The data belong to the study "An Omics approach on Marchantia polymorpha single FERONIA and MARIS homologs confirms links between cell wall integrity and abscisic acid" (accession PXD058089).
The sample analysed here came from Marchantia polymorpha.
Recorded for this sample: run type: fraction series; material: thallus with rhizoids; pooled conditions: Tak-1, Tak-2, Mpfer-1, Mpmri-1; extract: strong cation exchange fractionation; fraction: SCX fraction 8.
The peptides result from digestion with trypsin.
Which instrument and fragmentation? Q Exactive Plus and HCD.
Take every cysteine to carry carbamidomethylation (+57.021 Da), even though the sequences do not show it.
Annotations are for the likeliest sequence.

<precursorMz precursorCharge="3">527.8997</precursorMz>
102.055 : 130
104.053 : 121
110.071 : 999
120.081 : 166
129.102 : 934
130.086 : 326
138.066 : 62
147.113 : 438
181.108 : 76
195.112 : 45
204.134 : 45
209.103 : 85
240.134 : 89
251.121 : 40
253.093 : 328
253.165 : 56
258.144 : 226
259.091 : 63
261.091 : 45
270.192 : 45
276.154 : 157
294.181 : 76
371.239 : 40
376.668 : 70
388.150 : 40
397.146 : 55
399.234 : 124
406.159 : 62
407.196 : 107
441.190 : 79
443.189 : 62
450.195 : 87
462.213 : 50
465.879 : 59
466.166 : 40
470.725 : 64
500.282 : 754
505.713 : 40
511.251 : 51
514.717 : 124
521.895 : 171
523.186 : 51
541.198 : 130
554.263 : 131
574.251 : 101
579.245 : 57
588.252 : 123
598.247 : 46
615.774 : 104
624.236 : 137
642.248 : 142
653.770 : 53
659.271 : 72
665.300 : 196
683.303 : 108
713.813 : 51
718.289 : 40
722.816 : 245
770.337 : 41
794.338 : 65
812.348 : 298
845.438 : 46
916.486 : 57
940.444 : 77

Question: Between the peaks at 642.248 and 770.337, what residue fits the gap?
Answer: The match is lysine (K): gap 128.089, residue mass 128.095.

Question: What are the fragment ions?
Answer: 147.113 = y1 +K, 276.154 = y2 +E, 407.196 = y3 +M, 554.263 = y4 +F, 683.303 = y5 +E, 812.348 = y6 +E, 940.444 = y7 +K, 470.725 = y7^2, 665.300 = y12^2, 722.816 = y13^2 +D, 253.093 = b2 +HD, 397.146 = b4 +GS, 541.198 = b6 +SG, 642.248 = b7 +T, 770.337 = b8 +K, 450.195 = b9^2 +E, 514.717 = b10^2 +E, 588.252 = b11^2 +F, 653.770 = b12^2 +M, 718.289 = b13^2 +E, 129.102 = y1-H2O, 130.086 = y1-NH3, 258.144 = y2-H2O, 794.338 = y6-H2O, 462.213 = y7-NH3^2, 713.813 = y13-H2O^2, 466.166 = b5-H2O, 523.186 = b6-H2O, 624.236 = b7-H2O, 376.668 = b8-H2O^2, 441.190 = b9-H2O^2, 505.713 = b10-H2O^2, 579.245 = b11-H2O^2, 521.895 = prec-H2O^3, 259.091 = internal-EE, 261.091 = internal-ME, 388.150 = internal-EEF-H2O, 406.159 = internal-EEF, 102.055 = immonium E, 104.053 = immonium M, 110.071 = immonium H, 120.081 = immonium F

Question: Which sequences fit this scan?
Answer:
* HDGSSGTKEEFMEK	firm, 99%